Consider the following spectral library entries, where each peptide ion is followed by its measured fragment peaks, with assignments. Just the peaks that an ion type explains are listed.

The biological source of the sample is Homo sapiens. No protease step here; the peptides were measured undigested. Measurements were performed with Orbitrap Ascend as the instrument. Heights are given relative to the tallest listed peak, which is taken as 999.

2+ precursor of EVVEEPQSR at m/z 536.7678
175.119 77 y1
201.124 637 a2
211.108 70 b2-H2O
229.119 336 b2
244.135 53 y4(2+)
259.092 64 int. EE
262.152 40 y2
310.177 61 b3-H2O
328.186 45 b3
358.162 90 int. VEE
487.262 883 y4
616.305 563 y5
727.336 142 y6-H2O
745.348 952 y6
844.414 999 y7
Confidence in the match: near certain, 99%

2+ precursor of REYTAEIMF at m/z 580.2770
120.081 270 imm. F
136.076 65 imm. Y
166.087 113 y1
201.087 20 int. AE
243.134 51 int. EI
297.127 120 y2
532.249 25 b4-H2O
550.263 20 b4
621.300 77 b5
722.346 73 a6
750.342 999 b6
835.434 150 a7
863.426 829 b7
966.472 98 a8
994.464 284 b8
Confidence in the match: near certain, 99%

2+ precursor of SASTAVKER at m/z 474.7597
131.082 179 a2
159.077 72 b2
175.119 104 y1
352.208 58 y6(2+)
395.725 180 y7(2+)
432.257 61 y3
531.326 123 y4
602.362 201 y5
703.410 113 y6
790.442 189 y7
948.511 999 precursor
Confidence in the match: near certain, 99%

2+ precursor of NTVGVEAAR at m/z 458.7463
143.082 54 int. AA
175.119 68 y1
183.113 32 int. TV-H2O
198.087 98 b2-H2O
201.124 34 int. TV
216.098 112 b2
297.156 75 b3-H2O
315.167 67 b3
317.194 57 y3
446.236 138 y4
545.306 49 y5
602.326 999 y6
701.396 628 y7
Confidence in the match: near certain, 99%